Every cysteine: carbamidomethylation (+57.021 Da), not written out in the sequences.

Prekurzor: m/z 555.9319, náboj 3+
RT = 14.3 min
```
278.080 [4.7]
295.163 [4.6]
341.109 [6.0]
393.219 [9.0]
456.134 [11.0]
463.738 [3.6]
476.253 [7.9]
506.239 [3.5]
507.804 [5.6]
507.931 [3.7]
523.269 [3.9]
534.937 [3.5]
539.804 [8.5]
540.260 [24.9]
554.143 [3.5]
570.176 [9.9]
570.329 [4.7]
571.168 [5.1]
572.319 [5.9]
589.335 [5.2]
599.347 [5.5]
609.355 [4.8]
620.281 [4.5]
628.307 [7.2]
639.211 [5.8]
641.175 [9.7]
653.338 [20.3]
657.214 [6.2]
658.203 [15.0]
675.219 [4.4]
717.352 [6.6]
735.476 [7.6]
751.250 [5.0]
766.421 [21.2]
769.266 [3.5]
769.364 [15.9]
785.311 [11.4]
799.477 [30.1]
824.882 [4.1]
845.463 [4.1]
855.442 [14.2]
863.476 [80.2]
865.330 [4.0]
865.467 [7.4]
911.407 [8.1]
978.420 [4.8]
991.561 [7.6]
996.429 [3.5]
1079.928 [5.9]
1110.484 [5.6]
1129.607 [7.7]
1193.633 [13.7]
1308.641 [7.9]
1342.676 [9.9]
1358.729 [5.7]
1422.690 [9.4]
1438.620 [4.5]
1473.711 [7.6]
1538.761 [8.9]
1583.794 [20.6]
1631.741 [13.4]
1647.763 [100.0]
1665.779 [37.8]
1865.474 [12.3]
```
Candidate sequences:
1. QDNDDSKPLLM[+15.9949]VM[+15.9949]K (99%)
Mods: oxidation on M11 and oxidation on M13
Calculated monoisotopic mass: 1664.7750 Da
Precursor error: -0.7 ppm
Explained intensity: 53%
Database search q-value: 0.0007
Order not fixed by the main ion series: V12-K14
Annotated peaks: 341.109 -> b3-NH3, 393.219 -> y3, 456.134 -> b4-NH3, 476.253 -> y4-CH4SO, 507.804 -> y9-CH4SO 2+, 539.804 -> y9 2+, 540.260 -> y4, 570.176 -> b5-H2O, 570.329 -> int(PLLM[+15.9949]V), 571.168 -> b5-NH3, 589.335 -> y5-CH4SO, 653.338 -> y5, 657.214 -> b6-H2O, 658.203 -> b6-NH3, 675.219 -> b6, 766.421 -> y6, 769.364 -> y13 2+, 785.311 -> b7-H2O, 799.477 -> y7-CH4SO, 863.476 -> y7, 991.561 -> y8, 996.429 -> b9-NH3, 1193.633 -> y10, 1308.641 -> y11, 1422.690 -> y12, 1665.779 -> p

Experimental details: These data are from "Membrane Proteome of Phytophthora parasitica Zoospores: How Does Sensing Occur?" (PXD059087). Sampled organism(s): Phytophthora nicotianae. Recorded for this sample: material: zoospore cell body membrane fraction; time: zoospore stage; medium: V8 liquid medium, then 2% water agar for 7 days, zoospores released in water; extract: membrane-enriched (Mem-PER), SDS-PAGE gel band in-gel tryptic digest. Protein digestion was performed with trypsin. The peptides were measured on timsTOF Pro.